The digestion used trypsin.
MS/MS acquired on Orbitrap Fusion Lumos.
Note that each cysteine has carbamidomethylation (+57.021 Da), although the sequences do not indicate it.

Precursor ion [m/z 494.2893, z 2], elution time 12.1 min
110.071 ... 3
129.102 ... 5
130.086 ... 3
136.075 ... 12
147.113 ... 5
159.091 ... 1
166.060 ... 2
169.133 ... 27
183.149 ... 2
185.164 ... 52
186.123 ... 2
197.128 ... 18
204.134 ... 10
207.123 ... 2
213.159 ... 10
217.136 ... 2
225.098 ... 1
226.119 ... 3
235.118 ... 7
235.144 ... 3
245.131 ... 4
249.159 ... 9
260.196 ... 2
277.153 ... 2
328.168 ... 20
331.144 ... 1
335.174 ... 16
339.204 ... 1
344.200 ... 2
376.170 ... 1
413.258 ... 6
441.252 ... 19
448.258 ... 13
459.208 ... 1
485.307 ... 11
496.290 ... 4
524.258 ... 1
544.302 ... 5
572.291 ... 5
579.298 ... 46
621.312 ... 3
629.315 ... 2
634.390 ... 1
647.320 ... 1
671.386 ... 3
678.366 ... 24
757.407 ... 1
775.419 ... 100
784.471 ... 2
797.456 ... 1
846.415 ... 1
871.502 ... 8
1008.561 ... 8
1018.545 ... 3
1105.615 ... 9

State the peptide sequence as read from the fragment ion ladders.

In neutral form, the 2+ precursor at m/z 494.2893 has a mass of 986.564 Da.

y series from the C-terminal end, starting value H2O + H+ (19.018):
y1 147.113: +128.095 = K
y2 204.134: +57.021 = G
y3 335.174: +131.040 = M
y4 448.258: +113.084 = L/I
y5 579.298: +131.040 = M
y6 678.366: +99.068 = V
y7 775.419: +97.053 = P
Interval from the last y ion to the full peptide (MH+): 212.15 = a mass that would fit L/I + V

Together the steps give [212.15]PVMLMGK, with each open stretch written as its mass. L is written for L/I.

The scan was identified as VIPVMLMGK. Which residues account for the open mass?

212.15 = VI (calculated 212.152)
Peptide mass: 986.566 Da (calculated).

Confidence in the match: 99%
Labelled peaks: 147.113 y1, 204.134 y2, 335.174 y3, 448.258 y4, 579.298 y5, 678.366 y6, 775.419 y7, 213.159 b2, 129.102 y1-H2O, 130.086 y1-NH3, 186.123 y2-H2O, 185.164 a2, 169.133 int(PV-CO), 197.128 int(PV), 217.136 int(ML-CO), 245.131 int(ML), 328.168 int(PVM), 344.200 int(VML), 376.170 int(MLM), 441.252 int(IPVM), 572.291 int(PVMLM), 629.315 int(PVMLMG)